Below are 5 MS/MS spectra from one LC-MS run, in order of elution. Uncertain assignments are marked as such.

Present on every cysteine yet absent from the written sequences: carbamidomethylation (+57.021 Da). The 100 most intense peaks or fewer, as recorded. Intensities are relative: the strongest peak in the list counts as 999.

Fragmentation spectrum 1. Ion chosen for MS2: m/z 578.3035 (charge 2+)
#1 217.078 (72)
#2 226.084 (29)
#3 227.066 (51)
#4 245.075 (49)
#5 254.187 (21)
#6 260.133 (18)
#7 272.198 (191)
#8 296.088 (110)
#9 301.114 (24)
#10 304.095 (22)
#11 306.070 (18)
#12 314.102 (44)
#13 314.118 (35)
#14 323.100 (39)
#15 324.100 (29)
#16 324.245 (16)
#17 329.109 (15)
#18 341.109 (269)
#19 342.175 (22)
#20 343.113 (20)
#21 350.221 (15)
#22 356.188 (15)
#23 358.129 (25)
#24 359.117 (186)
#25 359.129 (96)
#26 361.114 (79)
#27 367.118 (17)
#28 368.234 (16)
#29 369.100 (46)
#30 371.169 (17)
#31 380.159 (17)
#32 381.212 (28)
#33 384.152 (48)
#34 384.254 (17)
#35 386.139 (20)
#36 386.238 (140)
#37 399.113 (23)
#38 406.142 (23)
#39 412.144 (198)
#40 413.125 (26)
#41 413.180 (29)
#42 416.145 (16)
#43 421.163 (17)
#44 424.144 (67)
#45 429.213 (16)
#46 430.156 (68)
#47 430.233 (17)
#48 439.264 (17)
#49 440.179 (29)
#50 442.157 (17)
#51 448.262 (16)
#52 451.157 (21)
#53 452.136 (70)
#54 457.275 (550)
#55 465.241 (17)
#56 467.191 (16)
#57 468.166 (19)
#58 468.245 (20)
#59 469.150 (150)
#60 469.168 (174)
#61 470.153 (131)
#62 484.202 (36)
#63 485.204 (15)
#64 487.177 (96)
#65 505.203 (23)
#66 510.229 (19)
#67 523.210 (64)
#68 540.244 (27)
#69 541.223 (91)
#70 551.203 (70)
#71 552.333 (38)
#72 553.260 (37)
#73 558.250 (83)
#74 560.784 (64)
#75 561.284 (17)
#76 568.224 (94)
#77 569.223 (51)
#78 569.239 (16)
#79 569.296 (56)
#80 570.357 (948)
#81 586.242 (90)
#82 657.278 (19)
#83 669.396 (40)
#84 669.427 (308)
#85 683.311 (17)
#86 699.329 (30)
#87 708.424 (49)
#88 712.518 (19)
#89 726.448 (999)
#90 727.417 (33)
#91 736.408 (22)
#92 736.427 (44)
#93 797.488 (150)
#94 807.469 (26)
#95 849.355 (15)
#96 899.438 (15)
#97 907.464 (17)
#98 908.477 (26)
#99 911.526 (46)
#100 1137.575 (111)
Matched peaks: none
Suggested sequence: unknown

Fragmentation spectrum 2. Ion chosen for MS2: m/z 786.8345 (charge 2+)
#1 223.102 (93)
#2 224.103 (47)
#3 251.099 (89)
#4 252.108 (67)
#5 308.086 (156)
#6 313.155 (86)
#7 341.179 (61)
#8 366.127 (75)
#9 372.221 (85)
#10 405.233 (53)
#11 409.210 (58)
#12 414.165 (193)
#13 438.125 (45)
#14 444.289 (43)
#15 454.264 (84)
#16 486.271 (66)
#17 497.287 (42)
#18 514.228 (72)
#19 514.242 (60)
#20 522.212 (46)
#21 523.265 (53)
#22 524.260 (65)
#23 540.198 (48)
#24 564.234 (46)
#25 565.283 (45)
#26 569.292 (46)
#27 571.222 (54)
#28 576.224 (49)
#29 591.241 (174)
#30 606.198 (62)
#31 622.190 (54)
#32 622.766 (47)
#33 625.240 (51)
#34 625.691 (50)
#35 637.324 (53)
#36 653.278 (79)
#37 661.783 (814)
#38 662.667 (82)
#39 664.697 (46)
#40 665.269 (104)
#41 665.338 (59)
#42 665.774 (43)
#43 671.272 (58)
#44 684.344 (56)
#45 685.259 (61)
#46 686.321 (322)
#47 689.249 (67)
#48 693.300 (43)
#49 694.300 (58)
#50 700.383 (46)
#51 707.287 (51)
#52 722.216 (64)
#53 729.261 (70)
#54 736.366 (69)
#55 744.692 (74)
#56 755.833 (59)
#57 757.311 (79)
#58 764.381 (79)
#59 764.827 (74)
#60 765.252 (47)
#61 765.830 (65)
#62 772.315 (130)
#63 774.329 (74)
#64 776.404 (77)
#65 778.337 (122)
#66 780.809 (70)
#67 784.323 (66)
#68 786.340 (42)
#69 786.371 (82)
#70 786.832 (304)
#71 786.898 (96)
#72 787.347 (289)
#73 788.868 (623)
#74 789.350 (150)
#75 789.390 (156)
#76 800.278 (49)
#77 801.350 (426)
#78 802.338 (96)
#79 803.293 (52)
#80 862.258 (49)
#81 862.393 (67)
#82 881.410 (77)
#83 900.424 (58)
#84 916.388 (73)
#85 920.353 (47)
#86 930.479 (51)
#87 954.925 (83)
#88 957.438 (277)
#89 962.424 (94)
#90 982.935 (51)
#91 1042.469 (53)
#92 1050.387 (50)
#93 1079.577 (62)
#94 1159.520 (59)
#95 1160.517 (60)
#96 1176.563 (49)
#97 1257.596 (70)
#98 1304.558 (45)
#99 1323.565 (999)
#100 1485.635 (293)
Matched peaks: none
Suggested sequence: no confident match

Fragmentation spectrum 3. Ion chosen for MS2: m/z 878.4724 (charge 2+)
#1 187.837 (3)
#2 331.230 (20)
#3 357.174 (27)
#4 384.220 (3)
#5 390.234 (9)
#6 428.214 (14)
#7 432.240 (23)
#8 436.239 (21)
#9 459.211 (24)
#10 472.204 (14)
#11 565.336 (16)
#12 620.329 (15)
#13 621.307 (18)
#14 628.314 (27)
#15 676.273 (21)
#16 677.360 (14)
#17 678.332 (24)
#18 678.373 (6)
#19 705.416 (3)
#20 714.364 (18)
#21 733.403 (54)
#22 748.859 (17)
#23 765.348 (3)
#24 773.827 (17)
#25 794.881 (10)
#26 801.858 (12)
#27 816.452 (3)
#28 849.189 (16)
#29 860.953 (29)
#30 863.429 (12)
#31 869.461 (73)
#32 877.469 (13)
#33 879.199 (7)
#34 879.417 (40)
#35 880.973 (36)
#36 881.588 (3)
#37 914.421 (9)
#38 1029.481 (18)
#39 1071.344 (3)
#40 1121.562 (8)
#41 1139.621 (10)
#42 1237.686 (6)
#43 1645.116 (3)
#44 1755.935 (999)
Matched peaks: none
Suggested sequence: no peptide assigned

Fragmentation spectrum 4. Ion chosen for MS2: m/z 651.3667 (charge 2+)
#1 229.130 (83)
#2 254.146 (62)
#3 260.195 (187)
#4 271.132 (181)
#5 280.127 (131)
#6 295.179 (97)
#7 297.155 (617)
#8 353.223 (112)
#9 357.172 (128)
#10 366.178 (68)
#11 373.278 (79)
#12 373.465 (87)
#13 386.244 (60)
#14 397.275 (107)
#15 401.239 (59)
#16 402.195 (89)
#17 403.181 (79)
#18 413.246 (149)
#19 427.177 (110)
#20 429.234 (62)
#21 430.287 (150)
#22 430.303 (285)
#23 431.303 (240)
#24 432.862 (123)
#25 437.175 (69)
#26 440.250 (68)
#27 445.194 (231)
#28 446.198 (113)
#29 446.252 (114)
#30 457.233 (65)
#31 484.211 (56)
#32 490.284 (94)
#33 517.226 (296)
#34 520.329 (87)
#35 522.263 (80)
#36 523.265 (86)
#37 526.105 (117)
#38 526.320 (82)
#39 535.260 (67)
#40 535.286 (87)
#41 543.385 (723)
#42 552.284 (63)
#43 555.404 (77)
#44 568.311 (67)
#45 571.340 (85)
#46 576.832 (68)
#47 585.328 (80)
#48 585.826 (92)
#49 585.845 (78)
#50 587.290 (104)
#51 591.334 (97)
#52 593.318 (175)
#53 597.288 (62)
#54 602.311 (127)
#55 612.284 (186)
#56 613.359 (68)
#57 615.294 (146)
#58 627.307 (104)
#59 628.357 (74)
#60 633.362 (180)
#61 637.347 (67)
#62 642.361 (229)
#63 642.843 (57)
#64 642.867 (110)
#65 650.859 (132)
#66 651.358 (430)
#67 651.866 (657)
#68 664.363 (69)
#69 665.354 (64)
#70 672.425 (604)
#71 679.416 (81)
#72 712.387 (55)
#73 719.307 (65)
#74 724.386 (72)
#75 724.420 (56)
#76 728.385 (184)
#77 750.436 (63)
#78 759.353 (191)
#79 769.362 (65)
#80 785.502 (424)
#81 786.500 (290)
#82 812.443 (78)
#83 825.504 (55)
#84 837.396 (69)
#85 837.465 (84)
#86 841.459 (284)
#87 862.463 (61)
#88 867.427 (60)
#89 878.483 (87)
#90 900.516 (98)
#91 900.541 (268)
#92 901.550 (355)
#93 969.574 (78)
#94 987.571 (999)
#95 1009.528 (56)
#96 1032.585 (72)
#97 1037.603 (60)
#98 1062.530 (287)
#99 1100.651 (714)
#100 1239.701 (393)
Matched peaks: none
Suggested sequence: not identified

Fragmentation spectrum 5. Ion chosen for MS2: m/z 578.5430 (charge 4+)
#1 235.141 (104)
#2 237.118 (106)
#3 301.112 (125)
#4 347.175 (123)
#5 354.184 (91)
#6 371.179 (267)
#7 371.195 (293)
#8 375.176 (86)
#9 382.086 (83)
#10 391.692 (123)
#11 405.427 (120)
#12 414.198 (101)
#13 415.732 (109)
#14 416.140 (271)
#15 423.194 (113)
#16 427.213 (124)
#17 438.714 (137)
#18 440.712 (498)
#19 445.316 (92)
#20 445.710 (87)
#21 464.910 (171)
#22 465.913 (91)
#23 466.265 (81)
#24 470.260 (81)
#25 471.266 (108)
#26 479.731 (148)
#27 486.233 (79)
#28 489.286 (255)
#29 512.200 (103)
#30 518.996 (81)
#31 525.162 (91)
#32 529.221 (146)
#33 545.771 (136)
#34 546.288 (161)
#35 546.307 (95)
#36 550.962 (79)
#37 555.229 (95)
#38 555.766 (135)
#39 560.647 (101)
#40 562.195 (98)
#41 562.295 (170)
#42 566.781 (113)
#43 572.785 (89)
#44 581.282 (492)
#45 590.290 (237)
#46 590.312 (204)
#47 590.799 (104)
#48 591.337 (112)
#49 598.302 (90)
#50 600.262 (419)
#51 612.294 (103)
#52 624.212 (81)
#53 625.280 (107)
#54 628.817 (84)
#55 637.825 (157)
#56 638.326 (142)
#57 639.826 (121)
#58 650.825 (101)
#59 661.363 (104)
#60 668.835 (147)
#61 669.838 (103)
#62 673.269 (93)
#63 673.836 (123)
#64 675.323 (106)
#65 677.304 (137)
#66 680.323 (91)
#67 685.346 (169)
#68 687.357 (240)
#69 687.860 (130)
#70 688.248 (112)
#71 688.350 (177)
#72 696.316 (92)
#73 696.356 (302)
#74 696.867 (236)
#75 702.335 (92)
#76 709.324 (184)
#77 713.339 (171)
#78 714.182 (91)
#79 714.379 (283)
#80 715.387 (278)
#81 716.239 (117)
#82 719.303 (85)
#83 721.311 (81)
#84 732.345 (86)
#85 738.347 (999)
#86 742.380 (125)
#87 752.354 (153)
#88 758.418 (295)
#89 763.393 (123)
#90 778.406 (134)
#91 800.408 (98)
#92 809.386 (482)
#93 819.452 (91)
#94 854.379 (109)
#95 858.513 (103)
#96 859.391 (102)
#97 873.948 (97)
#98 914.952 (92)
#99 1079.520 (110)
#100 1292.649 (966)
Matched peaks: none
Suggested sequence: unidentified

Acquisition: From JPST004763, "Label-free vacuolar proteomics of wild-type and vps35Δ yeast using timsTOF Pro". This one is from Saccharomyces cerevisiae. Vacuoles were isolated from wild-type and vps35 deletion Saccharomyces cerevisiae grown to stationary phase and analysed by label-free proteomics. The aim was to identify retromer cargoes that accumulate in vacuoles when the retromer subunit Vps35 is missing. Recorded for this sample: strain: BY4741; material: isolated vacuoles; genotype: vps35 deletion; time: stationary phase. Peptides were generated by digestion with trypsin. MS used: timsTOF Pro.